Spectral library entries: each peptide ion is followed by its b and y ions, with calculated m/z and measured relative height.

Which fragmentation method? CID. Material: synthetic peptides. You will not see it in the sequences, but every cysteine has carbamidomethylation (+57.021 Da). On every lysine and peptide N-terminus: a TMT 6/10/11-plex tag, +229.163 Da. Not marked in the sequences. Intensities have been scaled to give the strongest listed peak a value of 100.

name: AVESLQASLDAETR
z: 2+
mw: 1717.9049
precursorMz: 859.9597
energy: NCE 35
mass: [276.167,301.207,400.276,405.209,431.717,476.246,529.318,591.273,616.350,704.357,709.860,729.434,791.389,928.530,990.485,1015.562,1103.569,1128.646,1190.601,1243.673,1314.710,1319.644,1418.712,1443.753,1544.801]
abundance: [29,19,27,1,1,100,45,11,35,9,2,30,15,23,19,36,12,8,38,89,6,22,19,27,9]
label: ["y2","b1","b2","y3","y8^2","y4","b3","y5","b4","y6","y13^2","b5","y7","b7","y9","b8","y10","b9","y11","b10","b11","y12","y13","b12","b13"]

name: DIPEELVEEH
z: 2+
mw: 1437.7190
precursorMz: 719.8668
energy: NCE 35
mass: [285.119,345.197,378.182,414.162,458.281,513.230,555.334,626.314,684.377,755.357,813.419,884.400,926.503,981.452,1025.572,1094.536,1154.614,1283.657]
abundance: [10,21,5,14,28,18,2,12,30,7,60,2,70,20,71,6,62,100]
label: ["y2","b1","y6^2","y3","b2","y4","b3","y5","b4","y6","b5","y7","b6","y8","b7","y9","b8","b9"]

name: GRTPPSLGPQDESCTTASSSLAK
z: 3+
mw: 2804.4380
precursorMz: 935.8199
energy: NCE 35
mass: [376.276,413.243,443.293,446.769,447.313,469.785,498.295,544.340,547.816,560.397,610.851,627.832,641.393,647.429,668.365,671.348,732.886,734.461,735.869,738.446,776.402,793.383,821.493,825.478,856.417,857.412,892.530,905.938,906.941,938.562,957.465,990.991,992.983,993.578,995.584,1036.499,1080.016,1083.033,1094.625,1123.531,1131.560,1180.073,1182.083,1215.592,1220.695,1254.656,1260.134,1335.722,1341.688,1464.764,1470.731,1551.797,1585.758,1711.827,1713.816,1810.869,1867.891]
abundance: [19,3,5,2,24,5,5,6,3,15,10,3,3,23,100,2,44,34,15,2,11,6,56,10,31,13,52,24,35,3,13,2,24,55,11,35,11,3,16,19,39,40,6,31,5,10,5,10,18,3,37,2,2,2,5,2,5]
label: ["y1","b6^2","b2","y7^2","y2","b7^2","b8^2","b3","y9^2","y3","b10^2","y10^2","b4","y4","b11^2","y11^2","b12^2","y5","y12^2","b5","b13^2","y13^2","y6","b6","b14^2","y14^2","y7","y15^2","b15^2","b7","b16^2","y17^2","b17^2","y8","b8","b18^2","b19^2","y19^2","y9","b20^2","y20^2","b21^2","y21^2","b22^2","b10","y10","y22^2","b11","y11","b12","y12","b13","y13","b14","y14","y15","y16"]

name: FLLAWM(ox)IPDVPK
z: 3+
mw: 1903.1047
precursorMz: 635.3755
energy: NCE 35
mass: [237.168,286.702,376.276,377.239,392.742,449.284,473.328,490.323,522.802,572.397,603.407,615.841,674.444,687.424,784.477,860.523,897.561,1007.559,1120.643]
abundance: [2,1,7,2,56,8,100,2,5,10,6,5,7,4,66,6,3,20,41]
label: ["y2^2","y3^2","y1","b1","y5^2","y6^2","y2","b2","y7^2","y3","b3","y8^2","b4","y4","y5","b5","y6","b6","b7"]

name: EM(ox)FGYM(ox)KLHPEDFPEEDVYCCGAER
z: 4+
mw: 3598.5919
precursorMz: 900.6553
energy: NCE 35
mass: [375.199,376.644,432.220,458.176,507.710,543.284,575.635,592.251,618.649,629.745,653.317,656.992,689.351,706.014,710.338,738.365,742.793,745.893,752.281,781.379,814.422,816.327,824.394,860.728,862.949,873.401,915.345,927.470,938.362,950.113,983.101,984.984,986.888,1003.457,1014.413,1020.437,1055.417,1056.800,1058.518,1075.807,1099.486,1111.959,1129.440,1142.501,1171.566,1236.087,1258.483,1293.600,1343.135,1387.525,1424.666,1484.578,1631.646,1746.673,1972.769]
abundance: [1,3,4,4,1,5,1,13,5,2,1,24,3,31,2,8,21,8,28,18,45,6,25,2,100,17,47,3,1,23,2,22,15,7,10,2,2,2,36,5,6,2,12,11,2,3,7,8,4,5,3,13,5,1,1]
label: ["y3","y6^2","y4","y7^2","y8^2","b9^3","b10^3","y5","b11^3","y10^2","b3","b12^3","b7^2","b13^3","b4","b14^3","y12^2","b8^2","y6","b15^3","b9^2","y13^2","b16^3","y19^3","b10^2","b5","y7","b11^2","y15^2","b19^3","y22^3","b12^2","y16^2","b20^3","y8","b6","y17^2","b21^3","b13^2","b22^3","b23^3","y18^2","y9","b24^3","b15^2","b16^2","y10","b17^2","b18^2","y11","b19^2","y12","y13","y14","y16"]

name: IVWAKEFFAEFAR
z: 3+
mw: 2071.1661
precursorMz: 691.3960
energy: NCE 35
mass: [246.156,343.254,393.224,442.323,444.224,522.267,528.852,593.304,628.402,666.908,699.439,722.893,740.373,775.960,815.933,840.482,865.467,887.441,914.016,949.534,1016.484,1444.779]
abundance: [1,21,19,18,1,2,8,49,12,35,4,20,41,35,45,100,81,14,29,34,8,1]
label: ["y2","b1","y3","b2","y7^2","y4","b5^2","y5","b3","b7^2","b4","y10^2","y6","b9^2","y11^2","b10^2","y12^2","y7","b11^2","b12^2","y8","y10"]

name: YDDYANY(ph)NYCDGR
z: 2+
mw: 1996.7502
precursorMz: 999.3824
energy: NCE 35
mass: [347.167,393.234,507.198,508.260,514.171,571.192,623.287,670.261,688.242,745.756,784.304,786.351,803.269,857.388,971.431,1027.334,1141.377,1212.414,1214.460,1328.503,1375.477,1490.504,1491.567,1605.531,1651.597,1766.624,1823.646]
abundance: [3,9,7,38,2,2,100,9,2,2,11,21,6,17,41,8,22,19,9,9,74,27,23,13,3,30,7]
label: ["y3","b1","y4","b2","y7^2","y8^2","b3","y5","y10^2","y11^2","y6","b4","y12^2","b5","b6","y7","y8","y9","b7","b8","y10","y11","b9","y12","b10","b11","b12"]

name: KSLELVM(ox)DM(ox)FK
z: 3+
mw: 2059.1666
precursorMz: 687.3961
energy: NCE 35
mass: [376.276,394.276,458.797,466.725,515.339,516.259,523.344,564.873,572.801,637.322,638.391,670.380,674.460,695.904,737.380,769.422,785.406,787.544,842.956,916.587,932.442,1029.671,1031.510,1128.739,1144.594]
abundance: [21,7,38,7,74,10,21,100,5,2,43,26,2,33,12,19,21,2,10,10,14,17,5,12,7]
label: ["y1","b3^2","b4^2","y5^2","b5^2","y6^2","y2","b6^2","y7^2","y8^2","b7^2","y3","b2","b8^2","y10^2","b9^2","y4","b3","b10^2","b4","y5","b5","y6","b6","y7"]

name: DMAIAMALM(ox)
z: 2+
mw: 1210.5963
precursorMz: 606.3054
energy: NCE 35
mass: [279.137,350.174,476.238,481.215,547.275,552.252,660.359,665.336,731.396,862.436,933.474,1046.558]
abundance: [45,43,2,27,8,31,35,4,39,73,92,100]
label: ["y2","y3","b2","y4","b3","y5","b4","y6","b5","b6","b7","b8"]

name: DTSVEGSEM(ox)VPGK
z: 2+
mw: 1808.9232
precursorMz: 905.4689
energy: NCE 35
mass: [345.197,376.276,530.350,629.418,632.345,733.374,761.388,776.454,818.409,1034.484,1049.550,1178.592,1181.519,1280.588]
abundance: [15,8,100,15,23,8,46,15,15,23,31,15,23,62]
label: ["b1","y1","y3","y4","b4","y12^2","b5","y5","b6","b8","y8","y9","b9","b10"]

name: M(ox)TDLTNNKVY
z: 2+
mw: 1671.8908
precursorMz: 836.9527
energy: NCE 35
mass: [593.280,638.407,696.881,706.364,746.416,752.450,807.412,866.493,967.541,1080.625,1195.652,1296.700]
abundance: [41,6,47,6,100,6,12,12,18,100,18,18]
label: ["b3","y3","b8^2","b4","b9^2","y4","b5","y5","y6","y7","y8","y9"]

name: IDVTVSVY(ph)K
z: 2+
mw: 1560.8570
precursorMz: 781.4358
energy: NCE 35
mass: [343.254,376.276,458.281,557.350,619.305,658.397,718.374,757.466,805.406,844.498,904.474,943.566,1005.522,1104.590,1186.596,1219.617]
abundance: [16,22,86,32,28,42,25,64,100,14,29,10,43,47,12,21]
label: ["b1","y1","b2","b3","y2","b4","y3","b5","y4","b6","y5","b7","y6","y7","b8","y8"]

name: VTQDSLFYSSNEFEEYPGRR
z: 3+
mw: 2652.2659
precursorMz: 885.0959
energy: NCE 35
mass: [324.682,329.239,331.220,388.242,389.204,430.286,453.725,485.294,527.259,558.345,648.358,673.372,692.318,760.404,777.400,817.366,873.488,890.900,906.443,947.442,990.958,1020.556,1048.471,1053.511,1112.501,1163.025,1182.554,1183.620,1240.084,1270.652,1296.597,1357.684,1470.661,1471.727,1600.769,1876.880]
abundance: [20,10,1,2,13,6,2,8,25,4,8,47,9,22,7,8,35,2,2,4,100,34,9,4,10,38,2,16,12,7,4,2,1,3,3,2]
label: ["y5^2","b1","y2","y3","y6^2","b2","y7^2","y4","y8^2","b3","y5","b4","y11^2","b5","y6","y13^2","b6","y14^2","y7","y15^2","y16^2","b7","y17^2","y8","y18^2","y19^2","y9","b8","b19^2","b9","y10","b10","y12","b11","b12","b14"]